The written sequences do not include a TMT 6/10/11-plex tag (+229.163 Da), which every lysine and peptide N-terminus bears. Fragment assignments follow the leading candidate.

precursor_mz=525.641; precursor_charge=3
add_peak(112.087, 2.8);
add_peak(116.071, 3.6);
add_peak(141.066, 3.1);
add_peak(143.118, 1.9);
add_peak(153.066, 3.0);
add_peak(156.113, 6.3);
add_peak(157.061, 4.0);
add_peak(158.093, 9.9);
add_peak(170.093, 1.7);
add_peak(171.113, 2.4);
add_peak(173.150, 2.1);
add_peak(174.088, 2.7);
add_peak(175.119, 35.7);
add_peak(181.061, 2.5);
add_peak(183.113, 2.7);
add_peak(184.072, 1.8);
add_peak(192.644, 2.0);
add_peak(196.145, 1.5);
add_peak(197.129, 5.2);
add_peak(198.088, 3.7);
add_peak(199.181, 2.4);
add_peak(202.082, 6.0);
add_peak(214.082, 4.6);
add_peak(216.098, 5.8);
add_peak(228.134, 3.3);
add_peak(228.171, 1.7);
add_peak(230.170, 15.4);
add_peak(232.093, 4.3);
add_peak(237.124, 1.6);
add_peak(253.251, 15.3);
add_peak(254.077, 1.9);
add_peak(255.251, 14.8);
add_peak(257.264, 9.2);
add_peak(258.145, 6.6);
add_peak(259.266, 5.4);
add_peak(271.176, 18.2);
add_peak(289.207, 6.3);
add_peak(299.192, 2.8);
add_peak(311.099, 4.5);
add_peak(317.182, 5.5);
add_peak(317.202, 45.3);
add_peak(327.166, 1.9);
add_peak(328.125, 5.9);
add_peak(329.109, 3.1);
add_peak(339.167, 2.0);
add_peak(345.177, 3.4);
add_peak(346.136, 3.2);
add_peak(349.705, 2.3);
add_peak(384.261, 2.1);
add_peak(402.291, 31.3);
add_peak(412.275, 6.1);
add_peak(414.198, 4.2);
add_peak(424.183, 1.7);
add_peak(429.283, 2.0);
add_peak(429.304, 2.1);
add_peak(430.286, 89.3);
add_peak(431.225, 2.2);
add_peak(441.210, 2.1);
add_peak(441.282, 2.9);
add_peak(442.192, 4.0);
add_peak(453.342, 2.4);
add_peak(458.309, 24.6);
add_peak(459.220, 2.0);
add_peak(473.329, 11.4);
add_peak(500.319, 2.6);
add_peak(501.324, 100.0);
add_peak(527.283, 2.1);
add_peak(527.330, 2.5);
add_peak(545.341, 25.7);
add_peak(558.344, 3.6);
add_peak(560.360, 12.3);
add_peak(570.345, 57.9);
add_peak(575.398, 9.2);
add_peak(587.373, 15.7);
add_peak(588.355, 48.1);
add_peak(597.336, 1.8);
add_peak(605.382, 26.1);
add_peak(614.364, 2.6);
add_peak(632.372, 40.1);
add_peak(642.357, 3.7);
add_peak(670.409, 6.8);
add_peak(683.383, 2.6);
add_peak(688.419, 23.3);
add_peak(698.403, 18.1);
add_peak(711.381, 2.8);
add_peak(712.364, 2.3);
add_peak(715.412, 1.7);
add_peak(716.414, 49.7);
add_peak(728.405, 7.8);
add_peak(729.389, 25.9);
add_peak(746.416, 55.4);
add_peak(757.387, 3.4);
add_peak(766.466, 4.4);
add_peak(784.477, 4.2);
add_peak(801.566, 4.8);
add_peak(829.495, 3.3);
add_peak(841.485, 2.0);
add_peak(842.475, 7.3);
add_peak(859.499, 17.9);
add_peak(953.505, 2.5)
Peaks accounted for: {"175.119": "y1", "458.309": "y4", "545.341": "y5", "632.372": "y6", "746.416": "y7", "859.499": "y8", "317.202": "b1", "430.286": "b2", "501.324": "b3", "588.355": "b4", "716.414": "b5", "829.495": "b6", "158.093": "y1-NH3", "271.176": "y2-NH3", "384.261": "y3-NH3", "441.282": "y4-NH3", "527.330": "y5-H2O", "614.364": "y6-H2O", "728.405": "y7-H2O", "729.389": "y7-NH3", "841.485": "y8-H2O", "842.475": "y8-NH3", "412.275": "b2-H2O", "570.345": "b4-H2O", "698.403": "b5-H2O", "289.207": "a1", "402.291": "a2", "473.329": "a3", "560.360": "a4", "688.419": "a5", "143.118": "int. GL-CO", "171.113": "int. GL", "174.088": "int. NS-CO", "184.072": "int. NS-H2O", "198.088": "int. SQ-H2O", "202.082": "int. NS", "214.082": "int. SSG-H2O", "216.098": "int. SQ", "228.134": "int. LN", "232.093": "int. SSG", "258.145": "int. SGL", "345.177": "int. SSGL", "346.136": "int. NSSG", "112.087": "R-NH3 immonium", "230.170": "tag ion"}
Match: SIASQLNSSGLLR
Match probability: 0.99
Alternatives: none found
Bond coverage: 10 of 12
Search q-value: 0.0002
Order not fixed by the main ion series: G10-L12

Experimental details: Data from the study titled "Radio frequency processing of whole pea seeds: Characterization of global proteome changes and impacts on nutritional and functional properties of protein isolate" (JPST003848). The sample was obtained from Lathyrus oleraceus subsp. oleraceus. Conditions of this sample: material: seed protein isolate. Peptides were produced with trypsin as the protease. MS/MS acquired on Q Exactive.